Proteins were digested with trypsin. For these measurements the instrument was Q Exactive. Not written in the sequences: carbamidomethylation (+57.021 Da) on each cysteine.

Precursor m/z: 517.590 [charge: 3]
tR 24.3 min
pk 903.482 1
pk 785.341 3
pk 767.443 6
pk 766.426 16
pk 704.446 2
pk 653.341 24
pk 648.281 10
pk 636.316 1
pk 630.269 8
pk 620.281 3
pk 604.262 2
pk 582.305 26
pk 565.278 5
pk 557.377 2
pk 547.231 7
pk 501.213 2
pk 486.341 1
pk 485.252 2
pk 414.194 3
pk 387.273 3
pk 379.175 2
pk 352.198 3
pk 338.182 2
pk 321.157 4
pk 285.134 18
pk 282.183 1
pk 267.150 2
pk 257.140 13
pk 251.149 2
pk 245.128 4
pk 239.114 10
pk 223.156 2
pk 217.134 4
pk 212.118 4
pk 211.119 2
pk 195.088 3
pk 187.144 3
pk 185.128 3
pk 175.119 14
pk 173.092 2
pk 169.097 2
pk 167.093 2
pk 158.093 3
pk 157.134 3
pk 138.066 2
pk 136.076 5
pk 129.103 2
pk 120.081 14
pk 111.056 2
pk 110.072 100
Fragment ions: [(175.119, "y1"), (338.182, "y2"), (485.252, "y3"), (582.305, "y4"), (653.341, "y5"), (766.426, "y6"), (903.482, "y7"), (285.134, "b2"), (547.231, "b4"), (648.281, "b5"), (785.341, "b6"), (158.093, "y1-NH3"), (321.157, "y2-NH3"), (565.278, "y4-NH3"), (636.316, "y5-NH3"), (414.194, "b3-H2O"), (630.269, "b5-H2O"), (257.140, "a2"), (620.281, "a5"), (157.134, "LA-CO internal"), (169.097, "AP internal"), (185.128, "LA internal"), (211.119, "TH-CO internal"), (217.134, "PF-CO internal"), (223.156, "HL-CO internal"), (239.114, "TH internal"), (245.128, "PF internal"), (251.149, "HL internal"), (282.183, "LAP internal"), (352.198, "THL internal"), (501.213, "FDTH internal"), (110.072, "imm(H)"), (120.081, "imm(F)"), (136.076, "imm(Y)")]
Candidate peptides:
  HFFDTHLAPFYR (almost certain)
Modified residues: none
Calculated mass: 1549.7466 Da